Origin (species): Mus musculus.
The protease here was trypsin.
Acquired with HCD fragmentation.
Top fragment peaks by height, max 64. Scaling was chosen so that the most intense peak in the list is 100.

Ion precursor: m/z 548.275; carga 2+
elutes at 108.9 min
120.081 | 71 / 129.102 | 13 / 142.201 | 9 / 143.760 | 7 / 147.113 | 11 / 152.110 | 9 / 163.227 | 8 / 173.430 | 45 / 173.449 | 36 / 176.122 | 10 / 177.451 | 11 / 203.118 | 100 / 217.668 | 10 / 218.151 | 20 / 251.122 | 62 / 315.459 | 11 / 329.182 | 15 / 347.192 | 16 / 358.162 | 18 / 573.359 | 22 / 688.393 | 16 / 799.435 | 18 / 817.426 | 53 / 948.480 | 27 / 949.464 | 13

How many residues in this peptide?
Its length is 9 residues.

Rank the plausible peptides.
FMEDLLEAK (confident)

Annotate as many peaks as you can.
147.113 y1; 218.151 y2; 347.192 y3; 573.359 y5; 688.393 y6; 817.426 y7; 948.480 y8; 129.102 y1-H2O; 329.182 y3-H2O; 799.435 y7-H2O; 251.122 a2; 358.162 internal EDL; 120.081 Imm-F

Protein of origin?
Fibrous sheath-interacting protein 2-like (Fsip2l, A2AF73), residues 463 to 471.

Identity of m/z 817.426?
m/z 817.426 is due to y7, that is, the last 7 residues (EDLLEAK), charge 1+.

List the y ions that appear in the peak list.
y1, y2, y3, y5, y6, y7 and y8.

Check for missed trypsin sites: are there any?
No.